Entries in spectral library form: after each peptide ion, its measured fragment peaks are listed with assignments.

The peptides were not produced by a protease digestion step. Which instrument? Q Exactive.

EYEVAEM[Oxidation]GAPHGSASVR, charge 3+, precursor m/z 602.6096
158.092 4 y_1-NH3+
169.133 5
171.113 3 int VA
175.119 11 y_1+
183.113 6
187.108 4 int SV
201.087 4 int AE
201.124 6
204.087 7
205.064 4 int M[Oxidation]G
207.123 4 int PH-CO
235.119 6 int PH
239.114 4
247.108 56
265.119 50 a_2+
275.103 32 b_2-H2O+
293.113 14 b_2+
308.124 3
316.096 6 int EM[Oxidation]G-H2O
327.616 3
334.107 3 int EM[Oxidation]G
357.188 16 y_7++
362.181 15
376.150 5
383.523 5
387.135 4
388.196 4
396.709 6 y_8-H2O++
404.146 29 b_3-H2O+
405.714 30 y_8++
412.184 6
457.243 4
467.723 5
469.743 5 y_10++
475.219 4
509.234 32
519.289 7 y_5+
543.262 19 y_11++
559.989 7
564.334 23
566.778 5
575.787 7 y_12-CH4SO++
576.310 40 y_6+
588.000 4
596.319 4
596.999 11
598.776 7 y_12-H2O++
607.784 6 y_12++
611.302 20 y_13-CH4SO++
643.302 36 y_13++
692.840 6 y_14++
713.368 15 y_7+
722.888 5
725.353 4
776.431 4
807.924 5
808.427 12
810.422 100 y_8+
821.341 22
920.400 6
934.441 9
938.479 20 y_10+
1017.462 6
1021.517 6 y_11-CH4SO+
Probability: 99%

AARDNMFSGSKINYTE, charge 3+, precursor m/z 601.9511
148.061 53 y_1+
169.097 14
171.113 6
173.129 6
183.150 6
186.088 5
191.103 5
201.124 5
213.124 7
228.134 7 int IN
231.098 12 y_2-H2O+
240.134 5
245.161 17
249.109 32 y_2+
283.638 13
292.151 45
297.635 5
316.152 6
337.187 5
355.161 17
356.193 12
360.187 6 int SGSK
389.686 12
391.198 6 int INY
393.191 5
408.225 6
414.209 5 b_4+
455.262 5
473.273 7
527.247 5
528.254 65 b_5+
558.300 10
561.287 5
570.784 12
587.317 6
596.988 6
610.286 5
614.836 6
626.322 5
628.337 5
628.835 22
630.298 5
630.813 16 b_12-H2O++
631.299 64 b_12-NH3++
659.294 100 b_6+
696.839 25 b_13++
737.397 5
750.377 14
767.392 7 y_6+
778.370 34 b_14++
785.373 51
806.361 38 b_7+
819.360 14
895.463 13
911.451 6 y_8+
950.414 21 b_9+
998.480 15 y_9+
1019.427 11
1036.466 12
1037.448 31 b_10+
1054.477 26
1063.589 11
1091.586 15
1165.548 6 b_11+
Probability: 99%

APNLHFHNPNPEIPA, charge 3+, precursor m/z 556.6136
141.102 7 a_2+
155.082 3
169.097 3 b_2+
173.129 7
175.119 4
181.061 4
181.098 2
183.150 4
186.124 12
187.108 100 y_2+
199.108 12
203.103 9
208.108 10
212.103 15
215.139 7
217.082 7
227.103 28
245.077 3
245.113 14
251.151 3
309.156 3 int PNP
323.135 14
340.187 8 int PEI
394.210 10
415.157 3
422.204 11
438.198 3 int PNPE
461.182 7
462.269 13
466.231 4 b_8++
469.254 3
533.282 7 b_5+
543.280 3
547.821 29
549.268 4
563.268 13 b_10-NH3++
571.779 35 b_10++
575.354 13
578.998 10
610.270 3
613.344 3
620.305 11 b_11++
649.258 3
660.689 3
662.318 10
670.829 7
674.419 21
676.314 6 b_12-NH3++
680.351 3 b_6+
684.826 15 b_12++
719.413 8
724.405 24
733.414 22
775.955 21
789.954 3
791.425 3
817.410 8 b_7+
860.419 7
873.461 4
887.531 11
931.454 24 b_8+
941.546 7
1125.538 4
1142.552 15 b_10+
Probability: 99%

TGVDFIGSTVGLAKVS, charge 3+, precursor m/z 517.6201
143.118 24
155.118 11
157.097 5
159.077 28 b_2+
166.087 8
169.134 5
170.061 8
171.113 24
173.129 22
199.108 12
199.182 6
200.139 100
210.088 10
213.124 8
227.103 10
228.172 6
233.165 8
235.108 30
240.134 6 b_3-H2O+
242.150 8 int GLA
258.145 8 b_3+
263.103 8
272.124 11 int GVD
281.114 10
296.124 8
299.208 10 int AKV
314.135 8
333.214 51 y_3+
355.161 11 b_4-H2O+
370.245 40 int GLAK
373.171 14 b_4+
404.251 37 y_4+
412.292 10 int LAKV
421.173 8
441.319 8
451.302 21
469.313 89
492.246 12 a_5+
502.232 12 b_5-H2O+
520.241 50 b_5+
561.805 9
562.556 8
574.357 92 y_6+
618.327 11
618.582 9
633.326 26 b_6+
672.337 8 b_7-H2O+
673.423 10 y_7+
680.351 9
690.345 13 b_7+
743.064 26
749.068 10
846.454 10
860.414 14 b_9-H2O+
Probability: 99%

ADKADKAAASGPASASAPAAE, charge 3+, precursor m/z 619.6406
141.066 4
141.102 43 int PA-CO
143.082 5 int AA
148.061 67 y_1+
155.082 5 int GP
159.076 8 a_2+
169.097 79 int PA
175.119 5
187.071 4 b_2+
187.108 4
201.087 7 y_2-H2O+
219.098 67 y_2+
224.103 4
226.118 6 int GPA
228.098 7
238.119 6 int PAS-H2O
240.134 51 int APA
244.130 4 int DK
256.129 9 int PAS
258.145 4
290.135 8 y_3+
295.141 6
313.151 9 int ASGP
315.167 6 b_3+
327.165 5 int PASA
364.162 6
368.192 5 b_4-H2O+
384.188 7
387.187 100 y_4+
387.211 6
414.543 5
453.210 8
455.560 5
461.228 24
501.230 20 b_5+
524.249 7
542.256 7
547.345 5
577.795 28 b_13++
612.305 18
647.822 19 b_15-H2O++
656.827 8 b_15++
682.336 6
691.339 42 b_16-H2O++
700.348 21 b_16++
712.863 6
722.365 6
726.858 41 b_17-H2O++
735.862 22 b_17++
771.398 23 b_8+
784.897 6
842.436 22 b_9+
929.469 7 b_10+
986.489 6 b_11+
1155.588 7
1603.551 7
Probability: 99%